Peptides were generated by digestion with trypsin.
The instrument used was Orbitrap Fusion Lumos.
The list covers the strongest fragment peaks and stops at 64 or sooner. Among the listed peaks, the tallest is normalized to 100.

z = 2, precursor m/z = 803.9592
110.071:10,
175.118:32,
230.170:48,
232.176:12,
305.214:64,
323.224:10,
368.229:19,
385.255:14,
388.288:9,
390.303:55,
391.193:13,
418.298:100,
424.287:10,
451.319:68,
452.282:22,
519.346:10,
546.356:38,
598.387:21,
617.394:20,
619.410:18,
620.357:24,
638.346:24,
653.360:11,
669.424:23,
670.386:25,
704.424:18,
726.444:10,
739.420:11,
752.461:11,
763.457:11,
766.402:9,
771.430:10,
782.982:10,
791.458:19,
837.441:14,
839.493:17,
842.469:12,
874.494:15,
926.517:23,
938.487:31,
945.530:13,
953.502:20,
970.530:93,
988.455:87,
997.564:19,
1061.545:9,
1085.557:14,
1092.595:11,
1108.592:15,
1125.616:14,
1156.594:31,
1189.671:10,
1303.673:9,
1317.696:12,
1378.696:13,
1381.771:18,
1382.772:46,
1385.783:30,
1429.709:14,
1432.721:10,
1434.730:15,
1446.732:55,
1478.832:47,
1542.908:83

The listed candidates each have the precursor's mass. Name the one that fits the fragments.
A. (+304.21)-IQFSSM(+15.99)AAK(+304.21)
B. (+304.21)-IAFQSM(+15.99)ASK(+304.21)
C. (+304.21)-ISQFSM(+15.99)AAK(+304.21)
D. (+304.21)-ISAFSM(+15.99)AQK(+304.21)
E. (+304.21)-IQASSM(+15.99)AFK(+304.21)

E ((+304.21)-IQASSM(+15.99)AFK(+304.21)).

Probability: 0.99
Marked peaks:
m/z 418.298: b1+
m/z 451.319: y1+
m/z 305.214: cleaved tag
m/z 390.303: a1+
m/z 546.356: b2+
m/z 938.487: b6+
m/z 1156.594: b8+
m/z 669.424: y3+
m/z 598.387: y2+
m/z 617.394: b3+
m/z 791.458: b5+
m/z 997.564: y7-CH4SO+
m/z 704.424: b4+
m/z 839.493: y5-CH4SO+
m/z 874.494: b6-CH4SO+
m/z 1125.616: y8-CH4SO+
m/z 945.530: b7-CH4SO+
m/z 763.457: a5+
m/z 752.461: y4-CH4SO+
m/z 1092.595: b8-CH4SO+